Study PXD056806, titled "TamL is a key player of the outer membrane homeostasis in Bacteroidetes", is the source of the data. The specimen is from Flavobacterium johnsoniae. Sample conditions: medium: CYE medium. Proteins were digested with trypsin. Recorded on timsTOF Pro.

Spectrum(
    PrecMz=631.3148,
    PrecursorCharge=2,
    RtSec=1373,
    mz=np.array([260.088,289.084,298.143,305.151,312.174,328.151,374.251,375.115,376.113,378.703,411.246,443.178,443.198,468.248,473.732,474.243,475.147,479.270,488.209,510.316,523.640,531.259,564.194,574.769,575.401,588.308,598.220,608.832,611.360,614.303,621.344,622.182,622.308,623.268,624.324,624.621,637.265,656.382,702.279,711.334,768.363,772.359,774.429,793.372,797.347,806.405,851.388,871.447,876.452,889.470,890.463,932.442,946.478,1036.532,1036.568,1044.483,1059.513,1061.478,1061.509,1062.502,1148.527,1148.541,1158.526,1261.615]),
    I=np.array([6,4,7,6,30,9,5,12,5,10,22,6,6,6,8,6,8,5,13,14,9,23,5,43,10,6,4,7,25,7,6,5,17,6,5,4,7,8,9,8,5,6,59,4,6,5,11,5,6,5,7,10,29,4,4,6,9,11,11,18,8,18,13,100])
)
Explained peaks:
- int. SDG, 260.088
- b3-H2O, 298.143
- y2, 312.174
- int. SDGD, 375.115
- y3, 411.246
- y8 2+, 473.732
- y4, 510.316
- y9 2+, 531.259
- y10 2+, 574.769
- y5, 611.360
- parent-H2O 2+, 622.308
- y6, 774.429
- b8, 851.388
- y7-H2O, 871.447
- y7, 889.470
- b9-H2O, 932.442
- y8, 946.478
- y9-NH3, 1044.483
- y9, 1061.509
- y10, 1148.527
- parent, 1261.615
Top candidate: LSDGDYTVVHR
Reliability: firm
Other candidates: none
Mods: none
Formula: C54H84N16O19
Precursor mass error: +4.1 ppm
Bond coverage: 9 of 10
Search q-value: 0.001
Protein: GCN5-related N-acetyltransferase (Fjoh_4884, A5FA95)
Organism: Flavobacterium johnsoniae
Residues the ladder does not order: H10-R11